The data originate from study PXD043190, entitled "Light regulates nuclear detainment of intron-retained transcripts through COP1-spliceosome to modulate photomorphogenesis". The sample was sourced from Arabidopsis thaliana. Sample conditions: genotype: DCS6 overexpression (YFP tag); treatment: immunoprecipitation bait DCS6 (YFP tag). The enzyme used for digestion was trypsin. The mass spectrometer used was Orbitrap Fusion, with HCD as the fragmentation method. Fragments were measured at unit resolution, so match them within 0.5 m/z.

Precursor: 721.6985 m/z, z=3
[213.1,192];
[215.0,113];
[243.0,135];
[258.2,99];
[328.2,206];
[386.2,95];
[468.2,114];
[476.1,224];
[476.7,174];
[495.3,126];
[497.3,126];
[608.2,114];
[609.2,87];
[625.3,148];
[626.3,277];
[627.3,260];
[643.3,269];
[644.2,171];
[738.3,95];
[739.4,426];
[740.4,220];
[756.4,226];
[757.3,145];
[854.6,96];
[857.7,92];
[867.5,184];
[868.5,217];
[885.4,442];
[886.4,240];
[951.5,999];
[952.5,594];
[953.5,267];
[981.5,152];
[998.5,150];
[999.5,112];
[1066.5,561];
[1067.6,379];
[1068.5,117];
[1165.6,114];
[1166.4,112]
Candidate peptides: {"QEQGSLLELVDPDLGTSFSK": 0.99}
Molecular formula: C94H151N23O35
Theoretical neutral mass: 2162.0743 Da
Precursor mass error: -0.3 ppm
Explained intensity: 71%
Backbone bonds with an ion: 11 of 19
Cleavage: one end was not made by the enzyme
Residues the ladder does not order: Q1-E2, G4-L6, L14-T16, S17-K20
Explained peaks:
| m/z | ion |
|---|---|
| 258.2 | b(2) |
| 386.2 | b(3) |
| 468.2 | y(4) |
| 608.2 | y(6)-H2O |
| 625.3 | b(6)-H2O |
| 626.3 | y(6) or b(6)-NH3 |
| 643.3 | b(6) |
| 738.3 | b(7)-H2O |
| 739.4 | y(7) |
| 740.4 | y(7) iso1 |
| 756.4 | b(7) |
| 854.6 | y(8) |
| 867.5 | b(8)-H2O |
| 868.5 | b(8)-NH3 |
| 885.4 | b(8) |
| 886.4 | b(8) iso1 |
| 951.5 | y(9) |
| 952.5 | y(9) iso1 |
| 981.5 | b(9)-NH3 |
| 998.5 | b(9) |
| 999.5 | b(9) iso1 |
| 1066.5 | y(10) |
| 1067.6 | y(10) iso1 |
| 1165.6 | y(11) |